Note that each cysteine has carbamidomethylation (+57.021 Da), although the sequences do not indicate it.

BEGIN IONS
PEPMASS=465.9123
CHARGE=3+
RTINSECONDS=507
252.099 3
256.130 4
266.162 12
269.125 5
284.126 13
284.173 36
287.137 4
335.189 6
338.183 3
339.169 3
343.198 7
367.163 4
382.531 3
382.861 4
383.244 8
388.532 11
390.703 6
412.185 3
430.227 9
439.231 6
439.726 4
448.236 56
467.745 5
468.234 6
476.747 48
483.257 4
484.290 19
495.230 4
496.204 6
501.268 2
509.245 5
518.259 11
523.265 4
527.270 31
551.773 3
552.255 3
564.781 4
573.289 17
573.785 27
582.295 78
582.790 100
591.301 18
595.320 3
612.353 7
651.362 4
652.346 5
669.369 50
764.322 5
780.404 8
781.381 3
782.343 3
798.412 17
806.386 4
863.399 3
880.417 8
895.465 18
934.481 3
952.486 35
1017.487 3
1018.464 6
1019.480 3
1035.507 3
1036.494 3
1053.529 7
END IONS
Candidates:
  TIQTGPEGQTVHK	0.99
PTMs: none | Formula: C59H98N18O21 | Theoretical neutral mass: 1394.7154 Da | Error: -0.2 ppm | Intensity explained: 80% | Bonds covered: 10 of 12 | Source protein: Succinate--CoA ligase [ADP-forming] subunit beta (sucC, Q1D6I9)
Matched peaks:
m/z 284.173: y2+
m/z 383.244: y3+
m/z 484.290: y4+
m/z 612.353: y5+
m/z 669.369: y6+
m/z 335.189: y6++
m/z 798.412: y7+
m/z 895.465: y8+
m/z 448.236: y8++
m/z 952.486: y9+
m/z 476.747: y9++
m/z 1053.529: y10+
m/z 527.270: y10++
m/z 591.301: y11++
m/z 343.198: b3+
m/z 501.268: b5+
m/z 266.162: y2-H2O+
m/z 595.320: y5-NH3+
m/z 651.362: y6-H2O+
m/z 652.346: y6-NH3+
m/z 780.404: y7-H2O+
m/z 781.381: y7-NH3+
m/z 390.703: y7-H2O++
m/z 439.231: y8-H2O++
m/z 439.726: y8-NH3++
m/z 934.481: y9-H2O+
m/z 467.745: y9-H2O++
m/z 468.234: y9-NH3++
m/z 582.295: y11-H2O++
m/z 582.790: y11-NH3++
m/z 483.257: b5-H2O+
m/z 256.130: int. TGP
m/z 269.125: int. QTG-H2O
m/z 284.126: int. GPE
m/z 287.137: int. QTG
m/z 338.183: int. TVH
m/z 412.185: int. PEGQ

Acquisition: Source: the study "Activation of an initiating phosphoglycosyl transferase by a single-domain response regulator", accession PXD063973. Derived from Myxococcus xanthus DK 1622. Sample conditions: strain: DK1622 background; material: cells. Digestion of the proteins employed trypsin. Instrument and fragmentation method: Orbitrap Exploris 480, HCD.